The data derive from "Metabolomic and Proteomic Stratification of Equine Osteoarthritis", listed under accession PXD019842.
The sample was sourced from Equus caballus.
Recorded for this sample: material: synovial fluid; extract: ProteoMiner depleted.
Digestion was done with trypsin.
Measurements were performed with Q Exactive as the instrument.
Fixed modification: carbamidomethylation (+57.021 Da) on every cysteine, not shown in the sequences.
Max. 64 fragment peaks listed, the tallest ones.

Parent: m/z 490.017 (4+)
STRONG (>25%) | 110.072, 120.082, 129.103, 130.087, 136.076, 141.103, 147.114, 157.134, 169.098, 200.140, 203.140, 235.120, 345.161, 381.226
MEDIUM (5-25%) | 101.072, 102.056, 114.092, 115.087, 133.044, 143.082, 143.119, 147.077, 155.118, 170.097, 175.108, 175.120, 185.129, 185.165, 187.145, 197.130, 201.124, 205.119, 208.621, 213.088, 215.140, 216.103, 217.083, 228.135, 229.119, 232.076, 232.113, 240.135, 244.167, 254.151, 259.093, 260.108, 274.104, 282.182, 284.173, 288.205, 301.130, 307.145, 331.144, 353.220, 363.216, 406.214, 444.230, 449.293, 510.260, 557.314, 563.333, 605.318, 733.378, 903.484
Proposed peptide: IACVLPALTDGIQSHPHK 99%
Molecular formula: C86H141N25O25S
Calculated monoisotopic mass: 1956.0251 Da
Matched intensity: 36%
Bonds covered: 10 of 17
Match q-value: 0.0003
From protein: Complement component C7 (C7, A0A9L0TLN0)
Location: 842-859
Protein's organism: Equus caballus
Residues the ladder does not order: I1-A2, P6-D10, G11-I12, S14-H15
Identified fragments:
| m/z | ion |
|---|---|
| 101.072 | Imm-Q |
| 110.072 | Imm-H |
| 129.103 | y1-H2O |
| 130.087 | y1-NH3 |
| 133.044 | Imm-C(cam) |
| 147.114 | y1 |
| 157.134 | a2 |
| 185.129 | b2 |
| 274.104 | int. TDG |
| 282.182 | int. LPA |
| 284.173 | y2 |
| 331.144 | int. ACV |
| 345.161 | b3 |
| 363.216 | y3-H2O |
| 381.226 | y3 |
| 444.230 | b4 |
| 557.314 | b5 |
| 605.318 | y5 |
| 733.378 | y6 |
| 903.484 | y8 |